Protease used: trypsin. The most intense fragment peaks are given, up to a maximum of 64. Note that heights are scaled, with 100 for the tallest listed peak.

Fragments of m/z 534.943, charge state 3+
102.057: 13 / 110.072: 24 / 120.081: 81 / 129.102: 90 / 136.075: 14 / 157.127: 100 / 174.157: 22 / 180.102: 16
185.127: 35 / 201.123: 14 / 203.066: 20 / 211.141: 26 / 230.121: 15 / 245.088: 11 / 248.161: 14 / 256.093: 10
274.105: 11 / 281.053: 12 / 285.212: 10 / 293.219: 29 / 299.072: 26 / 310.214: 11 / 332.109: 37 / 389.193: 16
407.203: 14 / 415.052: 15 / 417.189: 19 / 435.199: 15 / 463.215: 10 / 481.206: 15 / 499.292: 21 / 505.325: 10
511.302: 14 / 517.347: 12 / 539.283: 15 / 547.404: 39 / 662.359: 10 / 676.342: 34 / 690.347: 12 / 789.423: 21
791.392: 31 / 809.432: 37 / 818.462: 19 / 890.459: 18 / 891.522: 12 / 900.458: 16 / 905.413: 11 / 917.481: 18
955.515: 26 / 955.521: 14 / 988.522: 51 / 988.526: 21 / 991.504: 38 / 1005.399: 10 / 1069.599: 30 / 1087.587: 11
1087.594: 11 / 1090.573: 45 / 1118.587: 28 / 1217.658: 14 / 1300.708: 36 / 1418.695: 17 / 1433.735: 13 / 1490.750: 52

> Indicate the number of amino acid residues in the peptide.
Length: 15 residues.

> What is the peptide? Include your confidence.
ALSDEVAQIHAFSSK
Reliability: very strong

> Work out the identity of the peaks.
539.283 -> y5+ | 676.342 -> y6+ | 789.423 -> y7+ | 917.481 -> y8+ | 988.522 -> y9+ | 1087.587 -> y10+ | 1418.695 -> y13+ | 185.127 -> b2+ | 129.102 -> y1-H2O+ | 900.458 -> y8-NH3+ | 332.109 -> int SDE | 102.057 -> immonium E | 110.072 -> immonium H | 120.081 -> immonium F